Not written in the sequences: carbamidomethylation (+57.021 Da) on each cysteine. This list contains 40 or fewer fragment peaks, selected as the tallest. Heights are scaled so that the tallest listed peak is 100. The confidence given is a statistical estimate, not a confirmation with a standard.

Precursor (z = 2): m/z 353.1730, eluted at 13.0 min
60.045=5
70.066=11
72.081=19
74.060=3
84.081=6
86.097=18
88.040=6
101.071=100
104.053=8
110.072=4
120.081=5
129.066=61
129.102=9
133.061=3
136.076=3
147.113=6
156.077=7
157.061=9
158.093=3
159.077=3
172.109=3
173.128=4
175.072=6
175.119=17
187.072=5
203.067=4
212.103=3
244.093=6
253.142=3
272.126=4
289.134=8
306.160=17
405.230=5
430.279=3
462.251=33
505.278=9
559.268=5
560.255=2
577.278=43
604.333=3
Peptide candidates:
- GADGVMR (99%)
PTMs: none
Formula: C27H48N10O10S
Monoisotopic mass: 704.3276 Da
Bond coverage: 5 of 6
Observed mass: 704.331 Da
Order not shown by the fragments: G1-A2
Peak annotations: imm V 72.08; imm D 88.04; a2 101.07; imm M 104.05; b2 129.07; y1-17 158.09; int AD-28 159.08; y1 175.12; int AD 187.07; b3 244.09; int DGV 272.13; y2-17 289.13; y2 306.16; y3 405.23; y4 462.25; y5-18 559.27; y5-17 560.26; y5 577.28

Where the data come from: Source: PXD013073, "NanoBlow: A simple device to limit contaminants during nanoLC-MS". Sample: Mus musculus. Experimental condition: material: brain tryptic digest; dose: 100 ng peptide injected. The digestion used trypsin. Note that the data were acquired on Q Exactive with HCD fragmentation.